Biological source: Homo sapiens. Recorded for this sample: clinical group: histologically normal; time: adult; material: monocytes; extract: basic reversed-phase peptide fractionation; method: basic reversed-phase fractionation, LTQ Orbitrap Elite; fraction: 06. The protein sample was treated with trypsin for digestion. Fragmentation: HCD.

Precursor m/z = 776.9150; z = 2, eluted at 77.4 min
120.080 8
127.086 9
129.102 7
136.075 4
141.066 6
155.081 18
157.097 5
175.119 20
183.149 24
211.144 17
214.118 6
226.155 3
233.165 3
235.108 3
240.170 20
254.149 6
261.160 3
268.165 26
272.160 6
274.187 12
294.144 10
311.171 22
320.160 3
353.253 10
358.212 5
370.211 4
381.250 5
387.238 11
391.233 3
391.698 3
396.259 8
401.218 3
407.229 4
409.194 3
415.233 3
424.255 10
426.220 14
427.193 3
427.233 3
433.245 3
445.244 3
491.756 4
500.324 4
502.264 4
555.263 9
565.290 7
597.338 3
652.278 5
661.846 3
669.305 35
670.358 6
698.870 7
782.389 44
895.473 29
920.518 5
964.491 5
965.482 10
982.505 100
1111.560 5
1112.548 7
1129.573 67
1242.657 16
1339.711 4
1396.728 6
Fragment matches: 175.119 (y1+ +R), 426.220 (y3+ +NH), 555.263 (y4+ +E), 669.305 (y5+ +N), 782.389 (y6+ +L), 391.698 (y6++), 895.473 (y7+ +L), 982.505 (y8+ +S), 491.756 (y8++), 1129.573 (y9+ +F), 565.290 (y9++), 1242.657 (y10+ +L), 1339.711 (y11+ +P), 670.358 (y11++), 1396.728 (y12+ +G), 698.870 (y12++), 157.097 (b1+ +[+43.0058]-L), 214.118 (b2+ +G), 311.171 (b3+ +P), 424.255 (b4+ +L), 409.194 (y3-NH3+), 652.278 (y5-NH3+), 964.491 (y8-H2O+), 965.482 (y8-NH3+), 1111.560 (y9-H2O+), 1112.548 (y9-NH3+), 661.846 (y11-NH3++), 129.102 (a1+), 396.259 (a4+), 127.086 (internal GP-CO), 155.081 (internal GP), 183.149 (internal PL-CO), 211.144 (internal PL), 233.165 (internal LF-CO), 235.108 (internal FS), 261.160 (internal LF), 268.165 (internal GPL), 358.212 (internal PLF), 415.233 (internal GPLF), 445.244 (internal PLFS), 120.080 (Imm-F)
Putative IDs:
  [+43.0058]-LGPLFSLLNENHR (confidence 0.99)
Explained intensity: 82% | Cleavages seen: 11 of 12 | From protein: 26S proteasome non-ATPase regulatory subunit 5 (PSMD5, Q16401) | Residues: 46-58 | Residues whose order the peaks leave open: N11-H12